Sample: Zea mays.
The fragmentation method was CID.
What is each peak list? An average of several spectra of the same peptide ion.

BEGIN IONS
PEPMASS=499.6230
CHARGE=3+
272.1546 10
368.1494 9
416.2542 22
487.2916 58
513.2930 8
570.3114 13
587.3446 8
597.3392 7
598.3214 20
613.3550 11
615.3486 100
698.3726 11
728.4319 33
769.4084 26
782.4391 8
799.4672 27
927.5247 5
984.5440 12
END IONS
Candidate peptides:
1. SALLQGQALQALQR, 99%
Chemical formula: C64H113N21O20 | Calculated monoisotopic mass: 1495.8471 Da | Matched intensity: 91%
Identified fragments:
mz,ion
416.2542,y3
487.2916,y4
615.3486,y5
728.4319,y6
799.4672,y7
927.5247,y8
984.5440,y9
272.1546,b3
513.2930,b5
570.3114,b6
698.3726,b7
769.4084,b8
598.3214,y5-NH3
782.4391,y7-NH3